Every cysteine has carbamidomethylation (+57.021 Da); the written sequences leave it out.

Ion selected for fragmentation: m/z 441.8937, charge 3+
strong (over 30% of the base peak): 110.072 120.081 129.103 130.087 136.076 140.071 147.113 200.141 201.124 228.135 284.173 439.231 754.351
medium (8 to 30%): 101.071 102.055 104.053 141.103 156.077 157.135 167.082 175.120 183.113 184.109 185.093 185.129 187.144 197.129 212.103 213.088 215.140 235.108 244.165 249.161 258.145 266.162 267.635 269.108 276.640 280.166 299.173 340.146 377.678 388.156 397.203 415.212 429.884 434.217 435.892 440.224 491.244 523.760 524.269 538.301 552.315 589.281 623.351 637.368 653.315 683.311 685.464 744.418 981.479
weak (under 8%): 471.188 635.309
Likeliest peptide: QTINLAMHMHK
Confidence: 0.99
Formula: C56H94N18O15S2
Precursor error: +0.4 ppm
Matched intensity: 48%
Protein's organism: Gibberella zeae
Fragment ions: {"101.071": "a1", "104.053": "imm(M)", "110.072": "imm(H)", "129.103": "y1-18", "130.087": "y1-17", "147.113": "y1", "212.103": "b2-18", "213.088": "b2-17", "266.162": "y2-18", "276.640": "y4^2+", "284.173": "y2", "299.173": "int. NLA", "340.146": "int. AMH", "377.678": "y6^2+", "397.203": "y3-18", "415.212": "y3", "434.217": "y7^2+", "435.892": "prec-18^3+", "439.231": "b4-18", "471.188": "int. AMHM", "491.244": "y8^2+", "552.315": "b5-18", "589.281": "b10^2+", "623.351": "b6-18", "683.311": "y5", "754.351": "y6", "981.479": "y8"}

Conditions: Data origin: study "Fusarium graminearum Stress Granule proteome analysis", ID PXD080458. The sample is from Fusarium graminearum. Sample conditions: extract: stress granule-enriched fraction. Enzyme used for proteolysis: trypsin. Recorded on Q Exactive.